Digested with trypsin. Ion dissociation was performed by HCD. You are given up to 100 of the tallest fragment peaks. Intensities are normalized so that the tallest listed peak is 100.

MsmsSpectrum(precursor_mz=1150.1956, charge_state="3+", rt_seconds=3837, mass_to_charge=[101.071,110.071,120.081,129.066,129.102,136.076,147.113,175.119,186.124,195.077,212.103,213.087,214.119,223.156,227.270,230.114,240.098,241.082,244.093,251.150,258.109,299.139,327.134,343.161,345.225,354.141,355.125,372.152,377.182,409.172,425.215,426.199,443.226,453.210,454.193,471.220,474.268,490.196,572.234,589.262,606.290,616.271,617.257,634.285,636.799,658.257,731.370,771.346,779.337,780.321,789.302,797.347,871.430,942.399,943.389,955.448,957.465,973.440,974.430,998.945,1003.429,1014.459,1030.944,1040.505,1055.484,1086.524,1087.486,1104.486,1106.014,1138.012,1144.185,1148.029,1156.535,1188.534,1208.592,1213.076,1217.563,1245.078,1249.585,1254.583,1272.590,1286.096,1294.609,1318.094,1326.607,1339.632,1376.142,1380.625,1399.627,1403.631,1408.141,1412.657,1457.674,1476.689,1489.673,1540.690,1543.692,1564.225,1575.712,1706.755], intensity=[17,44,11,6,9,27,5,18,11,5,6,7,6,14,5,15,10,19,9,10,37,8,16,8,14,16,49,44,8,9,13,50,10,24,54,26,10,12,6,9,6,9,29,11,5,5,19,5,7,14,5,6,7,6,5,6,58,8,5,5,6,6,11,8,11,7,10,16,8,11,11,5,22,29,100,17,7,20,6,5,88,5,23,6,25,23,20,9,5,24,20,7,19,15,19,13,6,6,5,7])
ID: QENVYYYITTLNENYHMPAM(+15.99)PEGAEEGIR, 0.90
Chemical formula: C151H222N38O51S2
Monoisotopic mass: 3447.5388 Da
Precursor mass error: +7.6 ppm
Intensity explained: 82%
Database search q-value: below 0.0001
Stretches of unproven order: Q1-E2, N12-Y15, P18-M20, P21-E22, G23-E25, G27-I28
Marked peaks:
  101.071 a1
  110.071 H immonium
  129.066 GA internal
  136.076 Y immonium
  175.119 y1
  186.124 NV-CO internal
  214.119 NV internal
  230.114 a2
  240.098 b2-H2O
  241.082 b2-NH3
  244.093 EN internal
  258.109 b2
  299.139 YY-CO internal
  327.134 YY internal
  343.161 ENV internal
  345.225 y3
  354.141 b3-H2O
  355.125 b3-NH3
  372.152 b3
  377.182 NVY internal
  443.226 a4
  453.210 b4-H2O
  454.193 b4-NH3
  471.220 b4
  474.268 y4
  490.196 YYY internal
  589.262 VYYY internal
  606.290 a5
  616.271 b5-H2O
  617.257 b5-NH3
  634.285 b5
  636.799 y12^2+
  731.370 y7
  779.337 b6-H2O
  780.321 b6-NH3
  797.347 b6
  942.399 b7-H2O
  943.389 b7-NH3
  957.465 y9
  998.945 y18-CH4SO^2+
  1014.459 b16-H2O^2+
  1030.944 y18^2+
  1040.505 y10-CH4SO
  1055.484 b8-H2O
  1087.486 y19^2+
  1106.014 y20-CH4SO^2+
  1138.012 y20^2+
  1144.185 prec-H2O^3+
  1156.535 b9-H2O
  1188.534 y21^2+
  1208.592 y12-CH4SO
  1213.076 y22-CH4SO^2+
  1245.078 y22^2+
  1254.583 y12-H2O
  1272.590 y12
  1294.609 y23-CH4SO^2+
  1318.094 y23-NH3^2+
  1326.607 y23^2+
  1339.632 y13-CH4SO
  1376.142 y24-CH4SO^2+
  1399.627 y24-NH3^2+
  1403.631 y13
  1408.141 y24^2+
  1457.674 y25-CH4SO^2+
  1476.689 y14-CH4SO
  1489.673 y25^2+
  1540.690 y14